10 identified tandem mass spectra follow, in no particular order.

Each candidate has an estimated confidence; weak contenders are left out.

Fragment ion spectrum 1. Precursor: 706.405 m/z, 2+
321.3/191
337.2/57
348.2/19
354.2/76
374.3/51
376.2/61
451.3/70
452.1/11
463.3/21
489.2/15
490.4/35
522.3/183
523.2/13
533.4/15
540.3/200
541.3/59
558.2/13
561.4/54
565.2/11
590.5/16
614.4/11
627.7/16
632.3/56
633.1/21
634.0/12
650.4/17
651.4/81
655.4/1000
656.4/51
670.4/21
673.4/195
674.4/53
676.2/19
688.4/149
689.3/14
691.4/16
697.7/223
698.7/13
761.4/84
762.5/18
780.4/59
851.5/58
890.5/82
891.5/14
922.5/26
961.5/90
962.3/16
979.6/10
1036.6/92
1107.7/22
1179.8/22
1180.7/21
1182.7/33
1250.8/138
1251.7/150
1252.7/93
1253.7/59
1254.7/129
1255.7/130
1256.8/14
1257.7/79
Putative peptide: (+304.21)-ANAAEEAK(+304.21)
How sure: 0.99
Modifications: a TMTpro tag on the N-terminus and a TMTpro tag on K8
Formula: C48[13C]14H104N12[15N]4O20
Neutral mass: 1410.795 Da
Ions assigned: 451.3 -> y1, 522.3 -> y2, 651.4 -> y3, 780.4 -> y4, 851.5 -> y5, 922.5 -> y6, 1036.6 -> y7, 376.2 -> b1, 490.4 -> b2, 561.4 -> b3, 632.3 -> b4, 761.4 -> b5, 890.5 -> b6, 961.5 -> b7, 697.7 -> p-18(2+), 452.1 -> y1 iso1, 523.2 -> y2 iso1, 891.5 -> b6 iso1, 962.3 -> b7 iso1

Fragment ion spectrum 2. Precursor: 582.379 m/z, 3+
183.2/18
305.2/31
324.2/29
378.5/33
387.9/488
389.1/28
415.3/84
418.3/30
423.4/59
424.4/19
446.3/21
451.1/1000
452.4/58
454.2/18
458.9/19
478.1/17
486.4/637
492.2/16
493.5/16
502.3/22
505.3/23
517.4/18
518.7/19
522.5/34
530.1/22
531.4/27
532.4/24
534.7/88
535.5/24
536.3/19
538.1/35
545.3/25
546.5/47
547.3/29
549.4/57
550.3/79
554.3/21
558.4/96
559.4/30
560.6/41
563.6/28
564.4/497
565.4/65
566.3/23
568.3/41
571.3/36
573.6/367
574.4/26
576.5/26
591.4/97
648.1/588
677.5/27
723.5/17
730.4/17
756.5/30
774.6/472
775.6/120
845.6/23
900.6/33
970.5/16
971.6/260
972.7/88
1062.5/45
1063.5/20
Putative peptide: (+304.21)-SAPVAVAAPLIK(+304.21)
How sure: 0.99
Modifications: a TMTpro tag on the N-terminus and a TMTpro tag on K12
Formula: C69[13C]14H143N15[15N]4O20
Neutral mass: 1744.115 Da
Ions assigned: 564.4 -> y2, 774.6 -> y4, 387.9 -> y4(2+), 845.6 -> y5, 423.4 -> y5(2+), 730.4 -> b5, 415.3 -> b6(2+), 900.6 -> b7, 451.1 -> b7(2+), 971.6 -> b8, 486.4 -> b8(2+), 534.7 -> b9(2+), 591.4 -> b10(2+), 648.1 -> b11(2+), 546.5 -> y2-18, 756.5 -> y4-18, 565.4 -> y2 iso1, 775.6 -> y4 iso1, 972.7 -> b8 iso1

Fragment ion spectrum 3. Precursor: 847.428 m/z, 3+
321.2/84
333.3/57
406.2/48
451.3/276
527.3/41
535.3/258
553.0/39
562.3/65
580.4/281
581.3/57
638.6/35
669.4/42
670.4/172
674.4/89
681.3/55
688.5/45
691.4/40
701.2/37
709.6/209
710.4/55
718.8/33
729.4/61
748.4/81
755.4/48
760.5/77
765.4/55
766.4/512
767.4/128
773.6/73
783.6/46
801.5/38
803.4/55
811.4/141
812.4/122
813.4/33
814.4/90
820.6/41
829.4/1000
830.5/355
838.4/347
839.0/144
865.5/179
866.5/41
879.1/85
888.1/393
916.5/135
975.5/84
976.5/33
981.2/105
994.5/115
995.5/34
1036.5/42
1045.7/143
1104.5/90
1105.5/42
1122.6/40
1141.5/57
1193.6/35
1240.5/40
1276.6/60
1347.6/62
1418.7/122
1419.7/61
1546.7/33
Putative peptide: (+304.21)-TEPQSGAEGDAAQEVGEEK(+304.21)
How sure: 0.99
Modifications: a TMTpro tag on the N-terminus and a TMTpro tag on K19
Formula: C93[13C]14H172N24[15N]4O42
Neutral mass: 2539.262 Da
Ions assigned: 451.3 -> y1, 580.4 -> y2, 766.4 -> y4, 865.5 -> y5, 994.5 -> y6, 1122.6 -> y7, 1193.6 -> y8, 783.6 -> y12(2+), 406.2 -> b1, 535.3 -> b2, 760.5 -> b4, 975.5 -> b7, 1104.5 -> b8, 1276.6 -> b10, 1347.6 -> b11, 674.4 -> b11(2+), 1418.7 -> b12, 1546.7 -> b13, 838.4 -> b14(2+), 888.1 -> b15(2+), 916.5 -> b16(2+), 981.2 -> b17(2+), 1045.7 -> b18(2+), 691.4 -> y3-18, 748.4 -> y4-18, 681.3 -> y10-18(2+), 879.1 -> b15-18(2+), 1036.5 -> b18-18(2+), 829.4 -> b5-18 or b14-18(2+), 767.4 -> y4 iso1, 866.5 -> y5 iso1, 995.5 -> y6 iso1, 1105.5 -> b8 iso1

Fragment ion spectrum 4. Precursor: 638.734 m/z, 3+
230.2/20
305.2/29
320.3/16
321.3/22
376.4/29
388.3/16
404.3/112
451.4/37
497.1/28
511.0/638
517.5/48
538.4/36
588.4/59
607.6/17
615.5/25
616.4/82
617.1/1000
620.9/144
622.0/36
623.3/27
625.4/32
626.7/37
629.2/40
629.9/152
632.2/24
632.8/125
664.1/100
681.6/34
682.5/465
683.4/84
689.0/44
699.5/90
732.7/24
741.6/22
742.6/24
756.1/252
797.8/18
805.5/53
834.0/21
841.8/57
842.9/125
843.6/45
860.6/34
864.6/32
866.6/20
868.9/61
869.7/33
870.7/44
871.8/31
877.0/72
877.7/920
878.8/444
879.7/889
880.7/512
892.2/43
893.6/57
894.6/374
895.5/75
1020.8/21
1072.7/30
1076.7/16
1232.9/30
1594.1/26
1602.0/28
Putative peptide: (+304.21)-VLAK(+304.21)PDGSSK(+304.21)
How sure: 0.99
Modifications: a TMTpro tag on the N-terminus, a TMTpro tag on K4 and a TMTpro tag on K10
Formula: C67[13C]21H151N15[15N]6O24
Neutral mass: 1913.180 Da
Ions assigned: 451.4 -> y1, 538.4 -> y2, 625.4 -> y3, 682.5 -> y4, 894.6 -> y6, 664.1 -> y7(2+), 699.5 -> y8(2+), 756.1 -> y9(2+), 404.3 -> b1, 517.5 -> b2, 588.4 -> b3, 1020.8 -> b4, 511.0 -> b4(2+), 1232.9 -> b6, 617.1 -> b6(2+), 689.0 -> b8(2+), 732.7 -> b9(2+), 376.4 -> a1, 632.8 -> p-18(3+), 683.4 -> y4 iso1, 895.5 -> y6 iso1

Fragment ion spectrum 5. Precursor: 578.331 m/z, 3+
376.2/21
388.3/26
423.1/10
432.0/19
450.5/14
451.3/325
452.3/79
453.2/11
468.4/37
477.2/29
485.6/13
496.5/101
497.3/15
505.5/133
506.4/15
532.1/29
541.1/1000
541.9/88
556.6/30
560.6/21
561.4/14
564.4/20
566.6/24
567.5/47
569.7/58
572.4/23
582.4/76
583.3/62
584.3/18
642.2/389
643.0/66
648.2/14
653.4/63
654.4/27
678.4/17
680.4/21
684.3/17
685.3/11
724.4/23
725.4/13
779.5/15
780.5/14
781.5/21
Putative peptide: (+304.21)-YPLTTEAAMK(+304.21)
How sure: 0.90
Modifications: a TMTpro tag on the N-terminus and a TMTpro tag on K10
Formula: C66[13C]14H131N13[15N]4O22S
Neutral mass: 1731.971 Da
Ions assigned: 451.3 -> y1, 582.4 -> y2, 653.4 -> y3, 724.4 -> y4, 468.4 -> b1, 505.5 -> b6(2+), 541.1 -> b7(2+), 642.2 -> b9(2+), 564.4 -> y2-18, 496.5 -> b6-18(2+), 452.3 -> y1 iso1, 654.4 -> y3 iso1, 725.4 -> y4 iso1

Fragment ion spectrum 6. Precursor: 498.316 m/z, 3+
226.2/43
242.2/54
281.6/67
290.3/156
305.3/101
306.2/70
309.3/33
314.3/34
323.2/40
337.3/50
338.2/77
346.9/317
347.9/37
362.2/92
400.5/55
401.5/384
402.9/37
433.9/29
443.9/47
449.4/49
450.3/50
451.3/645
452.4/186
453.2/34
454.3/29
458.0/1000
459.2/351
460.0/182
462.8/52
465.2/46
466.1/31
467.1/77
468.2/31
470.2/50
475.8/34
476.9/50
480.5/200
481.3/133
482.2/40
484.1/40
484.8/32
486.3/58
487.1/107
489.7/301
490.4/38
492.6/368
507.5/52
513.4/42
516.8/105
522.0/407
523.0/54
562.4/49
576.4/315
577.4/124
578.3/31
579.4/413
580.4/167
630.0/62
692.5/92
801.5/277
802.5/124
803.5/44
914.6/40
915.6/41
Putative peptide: (+304.21)-LSAPQLQK(+304.21)
How sure: 0.90
Modifications: a TMTpro tag on the N-terminus and a TMTpro tag on K8
Formula: C55[13C]14H119N13[15N]4O18
Neutral mass: 1491.926 Da
Ions assigned: 451.3 -> y1, 579.4 -> y2, 290.3 -> y2(2+), 692.5 -> y3, 346.9 -> y3(2+), 576.4 -> b3, 337.3 -> b4(2+), 801.5 -> b5, 401.5 -> b5(2+), 914.6 -> b6, 458.0 -> b6(2+), 522.0 -> b7(2+), 492.6 -> p-18(3+), 452.4 -> y1 iso1, 577.4 -> b3 iso1, 580.4 -> y2 iso1, 802.5 -> b5 iso1

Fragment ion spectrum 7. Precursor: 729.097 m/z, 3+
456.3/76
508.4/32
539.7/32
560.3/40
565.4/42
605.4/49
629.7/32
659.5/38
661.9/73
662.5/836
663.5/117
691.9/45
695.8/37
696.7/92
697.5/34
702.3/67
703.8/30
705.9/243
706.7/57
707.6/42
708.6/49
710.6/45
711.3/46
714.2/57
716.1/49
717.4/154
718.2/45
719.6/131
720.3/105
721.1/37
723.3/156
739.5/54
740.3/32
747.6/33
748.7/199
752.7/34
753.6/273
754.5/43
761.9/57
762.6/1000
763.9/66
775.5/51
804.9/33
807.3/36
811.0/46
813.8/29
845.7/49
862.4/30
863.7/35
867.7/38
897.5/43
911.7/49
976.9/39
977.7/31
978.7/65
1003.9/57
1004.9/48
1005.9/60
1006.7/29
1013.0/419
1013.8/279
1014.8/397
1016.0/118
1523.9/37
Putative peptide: (+304.21)-SSK(+304.21)PSNNSLPGGK(+304.21)
How sure: 0.99
Modifications: a TMTpro tag on the N-terminus, a TMTpro tag on K3 and a TMTpro tag on K13
Formula: C76[13C]21H164N20[15N]6O29
Neutral mass: 2184.269 Da
Ions assigned: 508.4 -> y2, 565.4 -> y3, 775.5 -> y5, 862.4 -> y6, 897.5 -> y12(2+), 911.7 -> b3, 605.4 -> b6(2+), 705.9 -> b8(2+), 1523.9 -> b9, 762.6 -> b9(2+), 811.0 -> b10(2+), 696.7 -> b8-18(2+), 753.6 -> b9-18(2+), 662.5 -> y4 or b7(2+), 723.3 -> p-18(3+)

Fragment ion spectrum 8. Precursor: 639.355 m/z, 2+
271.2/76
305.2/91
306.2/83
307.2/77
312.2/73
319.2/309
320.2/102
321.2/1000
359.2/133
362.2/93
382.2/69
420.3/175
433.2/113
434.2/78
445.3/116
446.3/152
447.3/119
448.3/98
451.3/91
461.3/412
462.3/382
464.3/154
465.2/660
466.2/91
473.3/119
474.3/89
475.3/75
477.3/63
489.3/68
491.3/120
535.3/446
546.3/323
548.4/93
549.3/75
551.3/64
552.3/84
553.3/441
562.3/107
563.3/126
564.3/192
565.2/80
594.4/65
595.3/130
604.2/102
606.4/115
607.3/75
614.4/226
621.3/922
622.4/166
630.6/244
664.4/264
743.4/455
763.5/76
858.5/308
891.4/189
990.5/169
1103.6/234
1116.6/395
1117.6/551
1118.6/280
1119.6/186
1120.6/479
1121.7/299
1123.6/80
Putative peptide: (+304.21)-DDEVQVIR
How sure: 0.99
Modifications: a TMTpro tag on the N-terminus
Formula: C48[13C]7H93N13[15N]2O19
Neutral mass: 1276.695 Da
Ions assigned: 614.4 -> y5, 743.4 -> y6, 858.5 -> y7, 420.3 -> b1, 535.3 -> b2, 664.4 -> b3, 763.5 -> b4, 891.4 -> b5, 990.5 -> b6, 1103.6 -> b7, 271.2 -> y2-17, 630.6 -> p-18(2+)

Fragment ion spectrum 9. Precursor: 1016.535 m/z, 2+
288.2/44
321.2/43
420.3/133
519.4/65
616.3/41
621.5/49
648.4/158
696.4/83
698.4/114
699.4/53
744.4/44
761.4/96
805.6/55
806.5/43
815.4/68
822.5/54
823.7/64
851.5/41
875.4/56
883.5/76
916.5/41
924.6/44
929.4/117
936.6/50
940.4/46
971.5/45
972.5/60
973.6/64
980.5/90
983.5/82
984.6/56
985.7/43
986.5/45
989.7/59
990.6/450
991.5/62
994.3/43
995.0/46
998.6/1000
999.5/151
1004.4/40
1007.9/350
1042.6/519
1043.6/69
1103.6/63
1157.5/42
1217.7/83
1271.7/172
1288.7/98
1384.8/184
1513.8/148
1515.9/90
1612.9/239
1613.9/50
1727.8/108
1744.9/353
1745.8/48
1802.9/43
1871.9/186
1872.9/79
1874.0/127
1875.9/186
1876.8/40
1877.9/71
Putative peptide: (+304.21)-DVEINDLNAQVNDLR
How sure: 0.99
Modifications: a TMTpro tag on the N-terminus
Formula: C79[13C]7H143N23[15N]2O31
Neutral mass: 2031.055 Da
Ions assigned: 288.2 -> y2, 616.3 -> y5, 744.4 -> y6, 815.4 -> y7, 929.4 -> y8, 1042.6 -> y9, 1271.7 -> y11, 1384.8 -> y12, 1513.8 -> y13, 1612.9 -> y14, 420.3 -> b1, 519.4 -> b2, 648.4 -> b3, 761.4 -> b4, 875.4 -> b5, 990.6 -> b6, 1103.6 -> b7, 1217.7 -> b8, 1288.7 -> b9, 1515.9 -> b11, 1744.9 -> b13, 972.5 -> b6-18, 973.6 -> b6-17, 1727.8 -> b13-17, 1007.9 -> p-18(2+), 991.5 -> b6 iso1, 1043.6 -> y9 iso1, 1613.9 -> y14 iso1, 1745.8 -> b13 iso1

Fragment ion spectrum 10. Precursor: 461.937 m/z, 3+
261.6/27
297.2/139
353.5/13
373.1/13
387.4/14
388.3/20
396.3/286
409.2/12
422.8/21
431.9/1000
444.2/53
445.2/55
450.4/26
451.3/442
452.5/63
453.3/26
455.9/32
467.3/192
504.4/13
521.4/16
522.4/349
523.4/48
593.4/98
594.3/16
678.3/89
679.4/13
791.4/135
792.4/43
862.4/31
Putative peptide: (+304.21)-EDEIAAK(+304.21)
How sure: 0.95
Modifications: a TMTpro tag on the N-terminus and a TMTpro tag on K7
Formula: C48[13C]14H104N10[15N]4O20
Neutral mass: 1382.789 Da
Ions assigned: 451.3 -> y1, 522.4 -> y2, 261.6 -> y2(2+), 593.4 -> y3, 297.2 -> y3(2+), 678.3 -> b3, 791.4 -> b4, 396.3 -> b4(2+), 862.4 -> b5, 431.9 -> b5(2+), 422.8 -> b5-18(2+), 455.9 -> p-18(3+), 452.5 -> y1 iso1, 523.4 -> y2 iso1, 594.3 -> y3 iso1, 679.4 -> b3 iso1, 792.4 -> b4 iso1

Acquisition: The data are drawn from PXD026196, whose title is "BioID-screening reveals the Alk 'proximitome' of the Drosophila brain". Species: Drosophila melanogaster. Streptavidin pull-down of biotinylated proteins from larval brains, on-bead LysC/trypsin digestion, TMTpro labelling, high-pH reversed-phase fractionation; nanoLC C18 on Orbitrap Fusion Lumos, data-dependent SPS-MS3 reporter quantitation. Recorded for this sample: material: larval brain; extract: streptavidin pull-down of biotinylated proteins. Protease for the digest: trypsin. Acquired on Orbitrap Fusion Lumos with CID. Expect fragment mass errors of up to 0.5 m/z.